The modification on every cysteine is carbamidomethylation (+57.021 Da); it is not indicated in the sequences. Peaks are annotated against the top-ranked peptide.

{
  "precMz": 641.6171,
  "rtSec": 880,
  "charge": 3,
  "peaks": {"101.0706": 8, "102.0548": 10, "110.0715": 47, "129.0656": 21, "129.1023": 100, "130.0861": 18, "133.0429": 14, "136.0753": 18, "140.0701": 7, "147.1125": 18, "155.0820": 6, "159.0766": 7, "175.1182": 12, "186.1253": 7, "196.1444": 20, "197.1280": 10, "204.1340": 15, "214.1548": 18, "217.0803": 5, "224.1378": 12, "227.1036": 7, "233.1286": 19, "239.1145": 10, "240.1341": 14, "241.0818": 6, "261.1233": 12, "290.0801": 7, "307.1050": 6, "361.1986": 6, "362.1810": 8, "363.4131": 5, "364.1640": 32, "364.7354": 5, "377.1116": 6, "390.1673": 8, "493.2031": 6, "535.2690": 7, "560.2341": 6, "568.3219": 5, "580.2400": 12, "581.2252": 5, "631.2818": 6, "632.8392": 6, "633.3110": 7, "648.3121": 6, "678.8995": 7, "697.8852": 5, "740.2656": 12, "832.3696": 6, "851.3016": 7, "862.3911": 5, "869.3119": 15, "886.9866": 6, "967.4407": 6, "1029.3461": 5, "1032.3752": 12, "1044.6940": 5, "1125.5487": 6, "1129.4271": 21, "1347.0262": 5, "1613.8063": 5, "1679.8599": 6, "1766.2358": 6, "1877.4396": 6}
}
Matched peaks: a1 = 101.0706, E immonium = 102.0548, H immonium = 110.0715, y1-H2O = 129.1023, y1-NH3 = 130.0861, C(cam) immonium = 133.0429, Y immonium = 136.0753, y1 = 147.1125, y2-H2O = 186.1253, y2 = 204.1340, a2 = 214.1548, b2-H2O = 224.1378, b3-H2O = 361.1986, b3-NH3 = 362.1810, y3 = 364.1640, internal-ECS = 377.1116, internal-PYE = 390.1673, y4 = 493.2031, y5 = 580.2400, b6-H2O = 648.3121, y6 = 740.2656, y7-H2O = 851.3016, y7 = 869.3119, y8 = 1032.3752, y9 = 1129.4271
Plausible peptides:
- QIHTGEKPYECSECGK 99%
PTMs: only the fixed ones
Calculated mass: 1921.8298 Da
Backbone bonds with an ion: 9 of 15
Precursor neutral mass: 1921.829 Da
Order not fixed by the main ion series: Q1-K7

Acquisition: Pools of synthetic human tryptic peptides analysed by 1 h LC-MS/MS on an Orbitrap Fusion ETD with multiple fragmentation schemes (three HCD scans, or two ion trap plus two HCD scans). Conditions of this sample: run type: standard. The method of fragmentation was HCD. The sample consists of synthetic peptides.